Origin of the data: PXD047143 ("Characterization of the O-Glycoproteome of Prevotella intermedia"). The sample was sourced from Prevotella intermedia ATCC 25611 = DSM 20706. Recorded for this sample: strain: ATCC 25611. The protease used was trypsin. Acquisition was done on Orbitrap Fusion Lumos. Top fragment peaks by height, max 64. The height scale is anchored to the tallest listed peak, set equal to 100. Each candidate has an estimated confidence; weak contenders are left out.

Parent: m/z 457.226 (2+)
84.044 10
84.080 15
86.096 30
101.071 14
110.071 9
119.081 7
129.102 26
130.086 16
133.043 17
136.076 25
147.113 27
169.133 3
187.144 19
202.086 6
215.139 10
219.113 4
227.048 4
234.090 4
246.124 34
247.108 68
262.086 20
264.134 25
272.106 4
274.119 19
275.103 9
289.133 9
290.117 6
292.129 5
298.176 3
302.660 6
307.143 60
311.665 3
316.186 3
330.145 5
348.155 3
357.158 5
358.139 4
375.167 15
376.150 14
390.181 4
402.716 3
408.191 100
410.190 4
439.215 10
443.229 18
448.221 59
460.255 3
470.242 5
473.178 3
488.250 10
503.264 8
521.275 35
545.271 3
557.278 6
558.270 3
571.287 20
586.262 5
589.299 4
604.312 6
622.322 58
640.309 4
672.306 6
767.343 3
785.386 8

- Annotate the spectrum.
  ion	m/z
y1 +K	147.11
y2 +C(cam)	307.14
y3 +T	408.19
y4 +L	521.28
y5 +T	622.32
y5++	311.67
y6 +Y	785.39
b2 +QY	292.13
b6	767.34
y1-H2O	129.10
y1-NH3	130.09
y2-H2O	289.13
y2-NH3	290.12
y3-H2O	390.18
y4-H2O	503.26
y5-H2O	604.31
y5-H2O++	302.66
b2-H2O	274.12
b2-NH3	275.10
b3-H2O	375.17
b3-NH3	376.15
b4-H2O	488.25
b5-H2O	589.30
a1	101.07
a2	264.13
prec-H2O++	448.22
internal TL-CO	187.14
internal TL	215.14
internal TC(cam)-CO	234.09
internal TC(cam)	262.09
internal TLT-H2O	298.18
internal TLT	316.19
immonium Q-NH3	84.04
immonium K-NH3	84.08
immonium L/I	86.10
immonium C(cam)	133.04
immonium Y	136.08

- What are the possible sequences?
    QYTLTC(cam)K: firm, 99%